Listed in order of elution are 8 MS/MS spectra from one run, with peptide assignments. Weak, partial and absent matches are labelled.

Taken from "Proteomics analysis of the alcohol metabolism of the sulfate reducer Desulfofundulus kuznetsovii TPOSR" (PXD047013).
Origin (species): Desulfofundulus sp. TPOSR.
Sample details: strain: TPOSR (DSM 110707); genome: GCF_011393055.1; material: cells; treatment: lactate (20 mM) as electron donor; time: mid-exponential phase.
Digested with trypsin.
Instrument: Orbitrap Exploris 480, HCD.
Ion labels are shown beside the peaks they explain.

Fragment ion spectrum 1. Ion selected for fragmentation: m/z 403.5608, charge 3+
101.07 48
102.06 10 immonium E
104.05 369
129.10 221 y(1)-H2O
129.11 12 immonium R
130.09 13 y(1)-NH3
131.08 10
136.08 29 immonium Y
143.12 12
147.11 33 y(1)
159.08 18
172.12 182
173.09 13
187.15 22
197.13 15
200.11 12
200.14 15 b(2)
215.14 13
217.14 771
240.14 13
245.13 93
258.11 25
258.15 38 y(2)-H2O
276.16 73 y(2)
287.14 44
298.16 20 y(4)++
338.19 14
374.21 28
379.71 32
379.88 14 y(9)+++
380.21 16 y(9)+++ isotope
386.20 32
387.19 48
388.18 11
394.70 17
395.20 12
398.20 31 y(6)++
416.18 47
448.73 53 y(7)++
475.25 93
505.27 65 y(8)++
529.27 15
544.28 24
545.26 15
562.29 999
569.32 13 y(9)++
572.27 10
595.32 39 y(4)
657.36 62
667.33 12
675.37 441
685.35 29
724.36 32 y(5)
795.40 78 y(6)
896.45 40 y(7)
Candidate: AKLTAEYREK, probability 0.90

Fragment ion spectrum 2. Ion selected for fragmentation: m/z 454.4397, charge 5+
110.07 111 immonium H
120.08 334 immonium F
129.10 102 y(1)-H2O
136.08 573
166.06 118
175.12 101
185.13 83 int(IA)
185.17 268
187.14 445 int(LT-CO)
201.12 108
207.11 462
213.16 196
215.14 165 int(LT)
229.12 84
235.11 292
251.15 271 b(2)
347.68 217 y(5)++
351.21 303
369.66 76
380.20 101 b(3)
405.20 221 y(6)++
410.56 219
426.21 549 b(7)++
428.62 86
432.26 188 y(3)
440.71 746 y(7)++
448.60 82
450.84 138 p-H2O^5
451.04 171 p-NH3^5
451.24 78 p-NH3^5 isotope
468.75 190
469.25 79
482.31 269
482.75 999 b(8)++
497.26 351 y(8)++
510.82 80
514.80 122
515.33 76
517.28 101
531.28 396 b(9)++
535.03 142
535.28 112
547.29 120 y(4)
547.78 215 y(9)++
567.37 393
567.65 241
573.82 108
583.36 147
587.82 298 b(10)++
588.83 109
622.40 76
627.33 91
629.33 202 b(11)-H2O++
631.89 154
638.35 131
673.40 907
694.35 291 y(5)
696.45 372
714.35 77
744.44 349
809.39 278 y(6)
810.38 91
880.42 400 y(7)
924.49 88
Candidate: IHEEGERIPLTIADFDREK, probability 0.99

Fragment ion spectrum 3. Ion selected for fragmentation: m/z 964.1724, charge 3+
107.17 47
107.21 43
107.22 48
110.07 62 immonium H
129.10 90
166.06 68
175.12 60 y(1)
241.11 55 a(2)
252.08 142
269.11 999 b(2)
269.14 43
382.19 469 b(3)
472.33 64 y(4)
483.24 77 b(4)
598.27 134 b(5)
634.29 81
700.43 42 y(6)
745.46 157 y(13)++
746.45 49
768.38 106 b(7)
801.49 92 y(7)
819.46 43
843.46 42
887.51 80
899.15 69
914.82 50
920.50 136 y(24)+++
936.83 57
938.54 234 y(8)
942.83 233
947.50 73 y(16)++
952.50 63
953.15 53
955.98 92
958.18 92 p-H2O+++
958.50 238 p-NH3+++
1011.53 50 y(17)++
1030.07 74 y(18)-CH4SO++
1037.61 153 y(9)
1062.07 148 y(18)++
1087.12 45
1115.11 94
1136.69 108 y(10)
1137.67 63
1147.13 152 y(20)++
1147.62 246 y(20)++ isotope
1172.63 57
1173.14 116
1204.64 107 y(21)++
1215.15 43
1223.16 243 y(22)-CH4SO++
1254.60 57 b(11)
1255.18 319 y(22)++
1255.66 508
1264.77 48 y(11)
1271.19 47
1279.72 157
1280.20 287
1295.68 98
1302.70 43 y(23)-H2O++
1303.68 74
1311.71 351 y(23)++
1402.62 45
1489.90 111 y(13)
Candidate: MHLTDGLTQEQM(ox)PQKVVHTVELLAR, probability 0.99

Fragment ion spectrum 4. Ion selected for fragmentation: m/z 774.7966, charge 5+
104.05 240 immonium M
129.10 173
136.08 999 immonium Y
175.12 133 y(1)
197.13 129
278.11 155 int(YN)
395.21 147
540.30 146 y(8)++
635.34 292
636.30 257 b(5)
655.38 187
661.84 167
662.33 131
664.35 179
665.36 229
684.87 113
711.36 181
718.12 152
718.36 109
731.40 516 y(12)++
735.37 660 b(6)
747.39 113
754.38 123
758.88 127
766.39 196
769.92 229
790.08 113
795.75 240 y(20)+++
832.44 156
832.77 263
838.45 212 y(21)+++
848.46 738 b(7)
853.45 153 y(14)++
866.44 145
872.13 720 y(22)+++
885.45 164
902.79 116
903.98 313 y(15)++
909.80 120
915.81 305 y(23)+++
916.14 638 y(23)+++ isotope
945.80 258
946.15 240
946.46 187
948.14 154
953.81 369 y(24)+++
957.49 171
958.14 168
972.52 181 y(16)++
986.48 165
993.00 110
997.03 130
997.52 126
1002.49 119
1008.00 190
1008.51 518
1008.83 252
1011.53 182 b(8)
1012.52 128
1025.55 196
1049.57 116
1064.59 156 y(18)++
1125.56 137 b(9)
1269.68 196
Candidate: KDQTYVLYNMTQEQLAHTLMPLGDYTKEQVRR, probability 0.90

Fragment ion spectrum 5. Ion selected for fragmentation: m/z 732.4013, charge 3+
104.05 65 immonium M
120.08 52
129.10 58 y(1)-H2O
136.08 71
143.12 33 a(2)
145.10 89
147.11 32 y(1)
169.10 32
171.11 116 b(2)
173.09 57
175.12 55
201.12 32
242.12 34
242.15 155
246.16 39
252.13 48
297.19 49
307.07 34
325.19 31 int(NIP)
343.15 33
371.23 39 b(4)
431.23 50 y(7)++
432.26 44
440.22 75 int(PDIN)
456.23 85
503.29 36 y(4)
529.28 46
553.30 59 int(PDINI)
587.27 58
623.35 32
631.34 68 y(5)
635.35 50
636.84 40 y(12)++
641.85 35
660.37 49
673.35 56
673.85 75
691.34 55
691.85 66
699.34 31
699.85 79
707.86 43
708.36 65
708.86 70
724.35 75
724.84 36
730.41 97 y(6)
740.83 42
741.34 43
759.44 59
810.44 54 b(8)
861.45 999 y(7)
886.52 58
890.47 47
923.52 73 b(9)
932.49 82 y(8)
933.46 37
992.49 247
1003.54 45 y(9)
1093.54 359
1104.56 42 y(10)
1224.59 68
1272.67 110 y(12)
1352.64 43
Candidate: VAVTPDINIPATAAMVQEQVK, probability 0.99
Probable co-eluting peptide: LGAMTMPEFLEAR [z=2] - y(1) 175.12, b(3) 242.15, y(2) 246.16, y(5) 635.35, y(8) 992.49, y(9) 1093.54, y(12) 1352.64

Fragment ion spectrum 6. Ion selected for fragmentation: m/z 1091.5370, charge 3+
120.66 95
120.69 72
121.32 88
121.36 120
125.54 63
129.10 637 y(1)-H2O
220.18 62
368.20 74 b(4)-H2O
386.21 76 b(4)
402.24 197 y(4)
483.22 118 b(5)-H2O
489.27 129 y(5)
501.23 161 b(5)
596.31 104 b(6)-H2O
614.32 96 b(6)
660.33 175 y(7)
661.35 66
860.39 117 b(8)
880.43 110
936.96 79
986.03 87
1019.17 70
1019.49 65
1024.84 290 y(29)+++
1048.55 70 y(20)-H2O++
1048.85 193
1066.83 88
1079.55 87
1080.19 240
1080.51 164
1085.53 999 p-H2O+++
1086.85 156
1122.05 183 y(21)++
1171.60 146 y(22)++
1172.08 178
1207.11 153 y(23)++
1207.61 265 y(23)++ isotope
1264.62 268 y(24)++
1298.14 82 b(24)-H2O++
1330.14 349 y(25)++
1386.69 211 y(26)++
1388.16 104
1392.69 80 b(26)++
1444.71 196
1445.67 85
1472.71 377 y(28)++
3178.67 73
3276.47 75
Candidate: EAKGDLMDAVEEILAETNRENANVGNSPSAK, probability 0.90

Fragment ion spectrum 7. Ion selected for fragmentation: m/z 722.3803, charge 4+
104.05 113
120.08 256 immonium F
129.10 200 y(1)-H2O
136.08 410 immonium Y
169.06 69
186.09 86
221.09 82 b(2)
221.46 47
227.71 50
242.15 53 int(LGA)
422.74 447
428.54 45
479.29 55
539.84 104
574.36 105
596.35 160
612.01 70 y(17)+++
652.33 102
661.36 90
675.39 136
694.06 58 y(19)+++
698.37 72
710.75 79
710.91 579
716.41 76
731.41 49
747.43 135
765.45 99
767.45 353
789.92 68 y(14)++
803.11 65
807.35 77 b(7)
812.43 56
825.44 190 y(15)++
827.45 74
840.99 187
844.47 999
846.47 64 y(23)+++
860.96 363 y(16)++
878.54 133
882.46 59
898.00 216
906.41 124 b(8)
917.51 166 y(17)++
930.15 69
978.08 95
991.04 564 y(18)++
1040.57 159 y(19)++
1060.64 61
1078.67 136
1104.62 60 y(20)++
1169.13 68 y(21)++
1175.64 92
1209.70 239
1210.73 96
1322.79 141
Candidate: YGESLEQVFIAASELKEKLGAEAFEK, probability 0.90
Probable co-eluting peptide: KLGPIQQIISMIPGLGNMKK [z=3] - y(7) 747.43, y(8) 844.47, b(8) 878.54, b(10) 1078.67, y(11) 1175.64, b(11) 1209.70, b(12) 1322.79

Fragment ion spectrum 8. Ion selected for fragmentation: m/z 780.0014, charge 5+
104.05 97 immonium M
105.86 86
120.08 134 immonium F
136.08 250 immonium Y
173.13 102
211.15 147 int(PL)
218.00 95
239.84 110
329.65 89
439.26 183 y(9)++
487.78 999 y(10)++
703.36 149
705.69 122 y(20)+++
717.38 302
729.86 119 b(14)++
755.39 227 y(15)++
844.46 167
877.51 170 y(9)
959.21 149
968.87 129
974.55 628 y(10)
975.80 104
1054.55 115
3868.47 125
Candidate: GKFAYDYGDVAGLTPLLPMYTLGAEFMPPGIHAGGLR, probability 0.60